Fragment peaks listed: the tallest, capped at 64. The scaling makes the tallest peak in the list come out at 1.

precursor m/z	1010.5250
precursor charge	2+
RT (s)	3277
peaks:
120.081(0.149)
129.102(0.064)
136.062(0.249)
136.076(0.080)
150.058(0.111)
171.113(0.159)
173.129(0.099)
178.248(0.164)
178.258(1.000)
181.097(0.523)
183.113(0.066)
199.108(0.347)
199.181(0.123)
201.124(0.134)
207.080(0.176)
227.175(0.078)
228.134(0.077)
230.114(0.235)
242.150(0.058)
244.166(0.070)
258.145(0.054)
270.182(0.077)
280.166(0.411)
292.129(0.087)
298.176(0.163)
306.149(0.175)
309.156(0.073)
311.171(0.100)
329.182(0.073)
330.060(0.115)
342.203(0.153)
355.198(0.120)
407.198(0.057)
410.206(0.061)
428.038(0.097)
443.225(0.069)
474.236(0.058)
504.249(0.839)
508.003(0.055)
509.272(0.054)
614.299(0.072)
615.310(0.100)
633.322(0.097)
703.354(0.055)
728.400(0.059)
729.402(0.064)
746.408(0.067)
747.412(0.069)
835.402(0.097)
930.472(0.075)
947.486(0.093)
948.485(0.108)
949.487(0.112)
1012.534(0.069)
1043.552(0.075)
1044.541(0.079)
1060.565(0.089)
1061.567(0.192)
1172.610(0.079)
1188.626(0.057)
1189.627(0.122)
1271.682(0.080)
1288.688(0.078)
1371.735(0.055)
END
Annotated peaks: 150.058 -> y1 +M | 207.080 -> y2 +G | 306.149 -> y3 +V | 407.198 -> y4 +T | 504.249 -> y5 +P | 227.175 -> b2 +LL | 342.203 -> b3 +D | 633.322 -> b6 +FGS | 746.408 -> b7 +L | 947.486 -> b9 +SN | 1060.565 -> b10 +L | 1188.626 -> b11 +Q | 614.299 -> y6-18 | 615.310 -> b6-18 | 728.400 -> b7-18 | 199.181 -> a2 | 258.145 -> internal GSL | 280.166 -> internal PTV-18 | 292.129 -> internal FGS | 298.176 -> internal PTV | 311.171 -> internal QVT-18 | 329.182 -> internal QVT | 355.198 -> internal PTVG | 443.225 -> internal SNLQ | 120.081 -> immonium F | 948.485 -> b9 isotope | 949.487 -> b9 2nd isotope
Hits:
  LLDFGSLSNLQVTQPTVGM, probability 99%
Mods: none
Molecular formula: C89H146N22O29S
Calculated mass: 2019.0347 Da
Error: +0.4 ppm
Intensity explained: 43%
Backbone bonds with an ion: 12 of 18
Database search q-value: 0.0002
Protein's organism: Homo sapiens
Cleavage: one end was not made by the enzyme
Order not fixed by the main ion series: F4-S6, S8-N9, V12-Q14

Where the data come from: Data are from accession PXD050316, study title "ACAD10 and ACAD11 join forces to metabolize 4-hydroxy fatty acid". The sample comes from Homo sapiens. Sample conditions: material: cell lysate affinity pull-down; extract: anti-HA pull-down. Protein cleavage by trypsin. The instrument was Orbitrap Fusion Lumos, and the fragmentation method was HCD.